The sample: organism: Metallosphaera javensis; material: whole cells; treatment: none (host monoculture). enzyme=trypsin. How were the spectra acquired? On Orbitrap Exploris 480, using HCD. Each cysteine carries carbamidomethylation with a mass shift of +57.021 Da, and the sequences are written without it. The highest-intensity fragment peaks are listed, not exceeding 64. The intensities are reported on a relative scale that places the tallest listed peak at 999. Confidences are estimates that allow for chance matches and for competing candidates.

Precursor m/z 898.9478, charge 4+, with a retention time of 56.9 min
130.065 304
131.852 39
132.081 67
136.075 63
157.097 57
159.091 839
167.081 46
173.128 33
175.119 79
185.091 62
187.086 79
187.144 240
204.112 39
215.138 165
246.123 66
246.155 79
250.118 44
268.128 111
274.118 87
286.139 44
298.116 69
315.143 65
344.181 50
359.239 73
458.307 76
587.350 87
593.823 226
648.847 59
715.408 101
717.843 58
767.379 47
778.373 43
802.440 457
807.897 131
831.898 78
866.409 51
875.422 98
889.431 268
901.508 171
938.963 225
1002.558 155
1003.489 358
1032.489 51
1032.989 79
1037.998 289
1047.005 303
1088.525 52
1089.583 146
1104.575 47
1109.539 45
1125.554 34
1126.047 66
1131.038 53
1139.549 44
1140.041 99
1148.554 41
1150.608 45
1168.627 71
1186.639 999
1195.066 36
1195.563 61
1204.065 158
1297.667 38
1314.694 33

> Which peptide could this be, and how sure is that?
TIEPIEHQRPSYYYVESWQPSTVSQEVIAR 99%

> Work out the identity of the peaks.
136.075 (imm(Y)), 157.097 (internal-PS-CO), 159.091 (imm(W)), 167.081 (internal-PS-H2O), 175.119 (y1), 185.091 (internal-PS), 187.144 (a2), 215.138 (b2), 246.123 (internal-SW-CO), 246.155 (y2), 268.128 (internal-PST-H2O), 274.118 (internal-SW), 286.139 (internal-PST), 315.143 (internal-WQ), 344.181 (b3), 359.239 (y3), 458.307 (y4), 587.350 (y5), 593.823 (y11++), 648.847 (y12-H2O++), 715.408 (y6), 802.440 (y7), 807.897 (b13++), 889.431 (b14++), 901.508 (y8), 938.963 (b15++), 1002.558 (y9), 1003.489 (b16++), 1037.998 (b17-H2O++), 1047.005 (b17++), 1089.583 (y10), 1104.575 (b9), 1131.038 (b18-H2O++), 1140.041 (b18++), 1168.627 (y11-H2O), 1186.639 (y11), 1195.066 (b19-H2O++), 1195.563 (b19-NH3++), 1204.065 (b19++), 1297.667 (y12-NH3), 1314.694 (y12)

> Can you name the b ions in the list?
b2, b3, b9, b13, b14, b15, b16, b17, b18 and b19.

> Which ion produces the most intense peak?
The ion y11 gives the peak at m/z 1186.639; it corresponds to the last 11 residues (PSTVSQEVIAR), charge 1+.